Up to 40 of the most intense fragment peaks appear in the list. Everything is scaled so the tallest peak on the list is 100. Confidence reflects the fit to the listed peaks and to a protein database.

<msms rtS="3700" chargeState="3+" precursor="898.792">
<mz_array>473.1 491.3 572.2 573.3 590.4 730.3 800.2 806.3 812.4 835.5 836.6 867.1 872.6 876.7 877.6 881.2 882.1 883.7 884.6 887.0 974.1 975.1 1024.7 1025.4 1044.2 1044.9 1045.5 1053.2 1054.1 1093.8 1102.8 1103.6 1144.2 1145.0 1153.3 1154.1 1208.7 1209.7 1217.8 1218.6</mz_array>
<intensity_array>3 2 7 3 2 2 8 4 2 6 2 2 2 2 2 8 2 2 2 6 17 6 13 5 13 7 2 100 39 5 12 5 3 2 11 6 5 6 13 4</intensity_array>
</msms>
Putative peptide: FIETVGTYNPLVEENQVTLKEDR
How sure: fairly high, 90%
Chemical formula: C119H188N30O41
Calculated monoisotopic mass: 2693.3548 Da
Backbone bonds with an ion: 7 of 22
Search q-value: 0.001
Observed mass: 2693.354 Da
Fragment annotation: 473.1 b4-H2O; 491.3 b4; 590.4 b5; 835.5 y14^2+; 974.1 y16^2+; 1024.7 y17^2+; 1025.4 b9; 1044.2 y18-H2O^2+; 1053.2 y18^2+; 1102.8 y19^2+ or y9; 1144.2 y20-H2O^2+; 1153.3 y20^2+; 1208.7 y21-H2O^2+; 1217.8 y21^2+

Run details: The proteins underwent trypsin digestion. Instrument used: LTQ Orbitrap Velos. Fragmentation used: CID. Low-resolution MS/MS; allow 0.5 m/z on fragment masses.